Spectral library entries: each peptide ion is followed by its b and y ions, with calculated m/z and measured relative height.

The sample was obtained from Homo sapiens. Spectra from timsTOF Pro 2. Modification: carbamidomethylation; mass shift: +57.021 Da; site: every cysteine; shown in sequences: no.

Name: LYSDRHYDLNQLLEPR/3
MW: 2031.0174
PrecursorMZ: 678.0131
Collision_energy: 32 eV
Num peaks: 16
272.172 38 y2
401.214 47 y3
468.222 23 b7^2
514.298 70 y4
525.736 100 b8^2
582.278 28 b9^2
627.382 73 y5
639.299 35 b10^2
703.328 51 b11^2
755.441 56 y6
772.374 29 b6
869.484 26 y7
878.442 11 y14^2
959.974 42 y15^2
1097.595 34 y9
1163.548 10 b9

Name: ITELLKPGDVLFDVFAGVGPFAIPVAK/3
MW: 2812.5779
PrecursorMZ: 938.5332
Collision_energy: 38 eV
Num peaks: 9
414.271 70 y4
450.271 86 y9^2
721.401 57 b13^2
842.513 73 y8
986.543 50 b19^2
1055.625 86 y11
1108.604 23 b21^2
1126.662 86 y12
1273.730 100 y13

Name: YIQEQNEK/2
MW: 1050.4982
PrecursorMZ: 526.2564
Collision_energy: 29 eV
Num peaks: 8
277.155 32 b2
390.198 34 y3
405.213 16 b3
647.299 20 y5
662.314 44 b5
775.358 100 y6
776.357 41 b6
888.442 40 y7

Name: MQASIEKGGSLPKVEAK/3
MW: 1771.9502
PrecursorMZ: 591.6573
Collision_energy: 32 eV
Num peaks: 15
331.143 44 b3
336.208 43 y6^2
347.193 81 y3
446.261 50 y4
531.260 52 b5
557.335 26 y11^2
621.856 20 y12^2
671.409 100 y6
721.914 41 y14^2
757.433 46 y15^2
821.462 39 y16^2
871.525 43 y8
928.546 19 y9
985.568 72 y10
1242.705 41 y12